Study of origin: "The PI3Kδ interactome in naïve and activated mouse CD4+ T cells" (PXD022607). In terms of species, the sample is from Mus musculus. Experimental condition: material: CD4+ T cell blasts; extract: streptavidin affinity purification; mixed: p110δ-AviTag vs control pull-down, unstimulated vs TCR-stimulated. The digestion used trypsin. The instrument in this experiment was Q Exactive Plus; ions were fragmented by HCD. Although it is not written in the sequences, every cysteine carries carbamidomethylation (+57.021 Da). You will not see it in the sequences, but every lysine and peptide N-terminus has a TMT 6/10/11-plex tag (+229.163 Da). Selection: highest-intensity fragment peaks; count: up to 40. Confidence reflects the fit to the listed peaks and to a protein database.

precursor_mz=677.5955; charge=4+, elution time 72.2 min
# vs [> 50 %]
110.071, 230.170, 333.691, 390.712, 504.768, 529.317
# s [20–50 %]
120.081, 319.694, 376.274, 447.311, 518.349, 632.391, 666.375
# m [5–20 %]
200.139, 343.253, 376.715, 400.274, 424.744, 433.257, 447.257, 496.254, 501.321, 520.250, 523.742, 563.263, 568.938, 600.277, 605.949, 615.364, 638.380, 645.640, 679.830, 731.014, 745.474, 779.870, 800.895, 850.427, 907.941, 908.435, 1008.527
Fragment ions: 376.274 y1 +K, 447.311 y2 +A, 518.349 y3 +A, 632.391 y4 +N, 745.474 y5 +I, 800.895 y12++, 850.427 y13++ +V, 907.941 y14++ +D, 343.253 b1 +L, 400.274 b2 +G, 529.317 b3 +E, 666.375 b4 +H, 333.691 b4++, 390.712 b5++ +N, 447.257 b6++ +I, 1008.527 b7 +D, 504.768 b7++, 779.870 b12++, 615.364 y4-NH3, 496.254 b7-NH3++, 501.321 a3, 638.380 a4, 110.071 H immonium, 120.081 F immonium, 230.170 intact tag, 908.435 y14++ isotope
Putative peptide: LGEHNIDVLEGNEQFINAAK with a calcium ion in place of two protons (+37.947 Da); the site is not settled (highly likely, 90%)
Measured neutral mass: 2706.353 Da